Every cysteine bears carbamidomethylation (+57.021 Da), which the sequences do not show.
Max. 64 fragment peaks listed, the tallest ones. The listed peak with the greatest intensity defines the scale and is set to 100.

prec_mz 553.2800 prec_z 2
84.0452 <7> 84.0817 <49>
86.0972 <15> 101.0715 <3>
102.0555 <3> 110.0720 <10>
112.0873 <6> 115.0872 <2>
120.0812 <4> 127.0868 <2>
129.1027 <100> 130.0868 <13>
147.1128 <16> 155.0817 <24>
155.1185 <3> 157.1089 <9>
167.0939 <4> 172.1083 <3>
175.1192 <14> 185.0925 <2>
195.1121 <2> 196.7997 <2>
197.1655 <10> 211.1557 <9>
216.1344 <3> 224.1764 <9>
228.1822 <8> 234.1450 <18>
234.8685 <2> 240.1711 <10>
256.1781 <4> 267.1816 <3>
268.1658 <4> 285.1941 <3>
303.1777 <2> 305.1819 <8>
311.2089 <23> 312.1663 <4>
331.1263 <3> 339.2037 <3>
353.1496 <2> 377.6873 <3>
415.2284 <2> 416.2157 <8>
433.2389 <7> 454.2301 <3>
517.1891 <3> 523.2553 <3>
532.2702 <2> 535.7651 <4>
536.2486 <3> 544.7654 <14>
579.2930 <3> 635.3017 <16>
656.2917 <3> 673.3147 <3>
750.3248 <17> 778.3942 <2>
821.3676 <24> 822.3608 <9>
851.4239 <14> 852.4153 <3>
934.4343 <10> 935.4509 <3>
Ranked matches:
* (carb)-KLADSDQASK [0.99]
PTMs: carbamylation on the N-terminus
Chemical formula: C44H76N14O19
Intensity explained: 61%
Cleavages seen: 8 of 9
Species: Homo sapiens
Precursor neutral mass: 1104.545 Da
Order not shown by the fragments: S5-D6
Matched peaks:
imm. Q-NH3	84.0452
imm. K-NH3	84.0817
imm. L/I	86.0972
imm. Q	101.0715
y1-H2O	129.1027
y1-NH3	130.0868
y1	147.1128
b1	172.1083
y2-H2O	216.1344
y2	234.1450
b2-H2O	267.1816
b2-NH3	268.1658
b2	285.1941
y3	305.1819
int. SDQ	331.1263
b3-NH3	339.2037
y4-H2O	415.2284
y4-NH3	416.2157
y4	433.2389
b4-NH3	454.2301
p-NH3++	544.7654
y6	635.3017
b6-NH3	656.2917
b6	673.3147
y7	750.3248
y8	821.3676
y9	934.4343

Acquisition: The origin of the sample is Homo sapiens. Sample conditions: material: lung tissue; clinical group: lung squamous cell carcinoma tumor; method: label-free LC-MS/MS, Q Exactive, basic reversed-phase fractionation; fraction: bRPLC fraction 06. Protein digestion was performed with trypsin. These are HCD spectra.